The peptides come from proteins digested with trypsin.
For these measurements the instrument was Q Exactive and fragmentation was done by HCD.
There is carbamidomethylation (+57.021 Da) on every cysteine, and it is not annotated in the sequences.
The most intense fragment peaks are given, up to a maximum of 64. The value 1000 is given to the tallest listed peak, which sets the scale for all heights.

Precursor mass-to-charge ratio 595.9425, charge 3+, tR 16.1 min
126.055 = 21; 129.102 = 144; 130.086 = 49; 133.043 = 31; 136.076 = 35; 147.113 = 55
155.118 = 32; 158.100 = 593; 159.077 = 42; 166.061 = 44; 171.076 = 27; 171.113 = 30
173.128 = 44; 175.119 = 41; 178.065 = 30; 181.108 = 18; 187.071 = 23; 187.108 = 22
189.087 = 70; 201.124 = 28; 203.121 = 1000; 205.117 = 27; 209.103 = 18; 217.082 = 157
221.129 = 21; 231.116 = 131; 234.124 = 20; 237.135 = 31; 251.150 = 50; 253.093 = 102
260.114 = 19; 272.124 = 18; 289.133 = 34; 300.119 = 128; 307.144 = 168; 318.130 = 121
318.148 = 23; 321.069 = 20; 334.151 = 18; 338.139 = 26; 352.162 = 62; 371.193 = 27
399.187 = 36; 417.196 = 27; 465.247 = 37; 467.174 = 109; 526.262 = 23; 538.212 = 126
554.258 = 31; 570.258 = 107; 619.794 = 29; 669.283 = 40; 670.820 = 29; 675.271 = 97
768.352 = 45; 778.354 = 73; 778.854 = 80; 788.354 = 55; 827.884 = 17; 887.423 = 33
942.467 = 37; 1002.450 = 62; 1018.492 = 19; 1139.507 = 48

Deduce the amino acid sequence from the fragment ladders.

A neutral mass of 1784.806 Da follows from the precursor at m/z 595.9425 with charge 3+.

From a start of water plus a proton (19.018), the y ions read from the C-terminal end:
y1 147.113: +128.095 = K
y2 307.144: +160.031 = C(+57.02)
y3 467.174: +160.030 = C(+57.02)
y4 538.212: +71.038 = A
y5 675.271: +137.059 = H
y6 788.354: +113.083 = L/I
y7 887.423: +99.069 = V
y8 1002.450: +115.027 = D
y9 1139.507: +137.057 = H
Last y -> MH+ (whole peptide): 646.31 = a stretch that the mass alone does not identify

b series, read from the N-terminus, beginning at a proton (1.007):
b2 231.116: +230.109 = a gap consistent with E + T, or M + V
b3 318.148: +87.032 = S

Joining the ladders at b 318.148 and y 1139.507: 329.17 = a stretch that the mass alone does not identify

So far the sequence reads [230.109]S[329.17]HDVLHACCK, with masses in place of the unread parts. Leu and Ile weigh the same, so both are written L.

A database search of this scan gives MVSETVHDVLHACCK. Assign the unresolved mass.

The gap of 230.109 is MV, calculated 230.109.
The gap of 329.17 is ETV, calculated 329.159.
Its calculated mass is 1784.801 Da, and the precursor gives 1784.806.

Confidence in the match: confident
Assigned peaks: 147.113 y1 +K, 307.144 y2 +C, 467.174 y3 +C, 538.212 y4 +A, 675.271 y5 +H, 338.139 y5^2, 788.354 y6 +L, 887.423 y7 +V, 1002.450 y8 +D, 1139.507 y9 +H, 570.258 y9^2, 619.794 y10^2 +V, 778.354 y13^2 +SET, 827.884 y14^2 +V, 231.116 b2 +MV, 318.148 b3 +S, 129.102 y1-18, 130.086 y1-17, 289.133 y2-18, 203.121 a2, 173.128 internal-TV-28, 181.108 internal-HA-28, 187.108 internal-VS, 189.087 internal-SE-28, 201.124 internal-TV, 209.103 internal-HA, 217.082 internal-SE, 237.135 internal-VH, 251.150 internal-LH, 253.093 internal-HD, 300.119 internal-SET-18, 318.130 internal-SET, 321.069 internal-CC, 352.162 internal-VHD, 417.196 internal-VSET, 465.247 internal-HDVL, 133.043 imm(C(cam)), 778.854 y13^2 isotope